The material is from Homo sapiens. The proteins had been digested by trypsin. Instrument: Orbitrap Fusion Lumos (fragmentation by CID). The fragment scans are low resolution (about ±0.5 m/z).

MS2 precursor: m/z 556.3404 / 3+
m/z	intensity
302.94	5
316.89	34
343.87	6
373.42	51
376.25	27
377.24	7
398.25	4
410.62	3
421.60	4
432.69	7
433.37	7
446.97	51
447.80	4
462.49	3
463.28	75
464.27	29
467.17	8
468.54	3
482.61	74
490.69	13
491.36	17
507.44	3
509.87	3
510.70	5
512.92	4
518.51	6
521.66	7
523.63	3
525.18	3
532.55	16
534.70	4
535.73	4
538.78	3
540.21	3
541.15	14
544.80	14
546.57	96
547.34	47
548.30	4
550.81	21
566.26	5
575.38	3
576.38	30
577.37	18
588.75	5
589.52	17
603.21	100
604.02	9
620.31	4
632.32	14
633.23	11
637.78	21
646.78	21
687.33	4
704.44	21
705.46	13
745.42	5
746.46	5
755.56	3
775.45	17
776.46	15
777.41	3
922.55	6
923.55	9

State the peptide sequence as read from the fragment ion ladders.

The precursor appears at m/z 556.3404 with charge 3+; its neutral mass is 1665.999 Da.

Beginning at water plus a proton (19.018), read the y ions from the C-terminus:
y1 376.25: +357.23 = K(+229.16)
y2 463.28: +87.03 = S
y3 576.38: +113.10 = L/I
y4 704.44: +128.06 = Q
y5 775.45: +71.01 = A
y6 922.55: +147.10 = F
From the final y ion to the full peptide (MH+): 744.46 = a gap, left open

b series from the N-terminal end, starting value H+ (1.007):
b2 398.25: +397.24 = possibly A + P, after taking off the terminal +229.16 (order not shown)
b4 632.32: +234.07 = possibly A + Y, or F + S, or H + P, or M(+15.99) + S (order not shown)
b5 745.42: +113.10 = L/I

The steps fix <gap 397.24><gap 234.07>LFAQLSK[TMT6plex], where a mass stands for residues that they leave open. Each L may be isoleucine.

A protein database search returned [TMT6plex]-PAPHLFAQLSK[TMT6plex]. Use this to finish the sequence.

[TMT6plex]-PA accounts for the 397.24 gap (calc. 397.253).
PH accounts for the 234.07 gap (calc. 234.112).
Its calculated mass is 1665.997 Da, and the precursor gives 1665.999.

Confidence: 99%
Ion assignments: b9++ = 603.21, b8++ = 546.57, y2 = 463.28, b7++ = 482.61, b6++ = 446.97, b5++ = 373.42, b4++ = 316.89, y3 = 576.38, y2 13C = 464.27, y1 = 376.25, b10++ = 646.78, y4 = 704.44, y5 = 775.45, b4 = 632.32, y1 13C = 377.24, y6 = 922.55, b5 = 745.42, b2 = 398.25